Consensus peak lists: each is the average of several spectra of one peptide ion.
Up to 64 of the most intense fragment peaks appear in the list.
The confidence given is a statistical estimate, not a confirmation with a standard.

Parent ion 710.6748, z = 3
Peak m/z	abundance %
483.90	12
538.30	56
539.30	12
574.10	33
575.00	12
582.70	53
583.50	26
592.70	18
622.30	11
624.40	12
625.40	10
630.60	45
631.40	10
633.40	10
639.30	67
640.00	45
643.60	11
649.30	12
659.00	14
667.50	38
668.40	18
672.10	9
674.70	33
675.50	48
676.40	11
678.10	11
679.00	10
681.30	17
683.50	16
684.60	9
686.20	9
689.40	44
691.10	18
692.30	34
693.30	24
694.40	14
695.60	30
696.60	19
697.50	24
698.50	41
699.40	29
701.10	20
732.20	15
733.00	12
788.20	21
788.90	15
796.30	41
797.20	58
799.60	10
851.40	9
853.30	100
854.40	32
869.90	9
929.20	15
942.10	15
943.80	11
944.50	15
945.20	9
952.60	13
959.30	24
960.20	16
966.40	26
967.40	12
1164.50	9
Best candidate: LTQEHLENQALGEEPEGVH (confidence 90%)
Modifications: none
Calculated mass: 2129.0025 Da
Organism: Rattus norvegicus
Order taken from the database: L1-E7, N8-A10, P15-H19
Labelled peaks: 538.30 -> y5 | 796.30 -> y7 | 853.30 -> y8 | 966.40 -> y9 | 483.90 -> y9 2+ | 851.40 -> b7 | 1164.50 -> b10 | 582.70 -> b10 2+ | 639.30 -> b11 2+ | 797.20 -> b14 2+ | 649.30 -> y6-H2O | 539.30 -> y5 iso1 | 854.40 -> y8 iso1 | 967.40 -> y9 iso1

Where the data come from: Biological source: Rattus norvegicus. The data were collected using CID fragmentation. The fragment scans are low resolution (about ±0.5 m/z).